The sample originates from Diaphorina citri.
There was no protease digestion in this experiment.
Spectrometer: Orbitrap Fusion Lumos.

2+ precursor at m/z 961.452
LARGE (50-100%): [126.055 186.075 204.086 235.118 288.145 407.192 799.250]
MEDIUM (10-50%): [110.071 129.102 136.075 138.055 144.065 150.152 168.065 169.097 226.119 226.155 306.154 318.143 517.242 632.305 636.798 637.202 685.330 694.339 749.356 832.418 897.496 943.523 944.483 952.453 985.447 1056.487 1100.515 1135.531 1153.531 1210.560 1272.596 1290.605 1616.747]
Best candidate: HPAPAYGQPAYHPQPGYA, probability 90%
PTMs: none
Chemical formula: C90H120N24O24
Matched intensity: 55%
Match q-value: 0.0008
Order not fixed by the main ion series: H1-P2, P4-G7, P9-Y11, P13-Q14, P15-A18
Annotation: y(4) (407.19), y(6) (632.31), y(10) (1100.52), y(15) (1616.75), b(2) (235.12), b(3) (306.15), b(7) (694.34), b(11) (1153.53), b(12) (1290.61), b(3)-H2O (288.15), b(11)-H2O (1135.53), b(12)-H2O (1272.60), b(12)-H2O²⁺ (636.80), b(13)-H2O²⁺ (685.33), b(14)-H2O²⁺ (749.36), precursor-H2O²⁺ (952.45), int PA (169.10), int QP (226.12), int PGY (318.14), int PAYGQ (517.24), immonium H (110.07), immonium Y (136.08)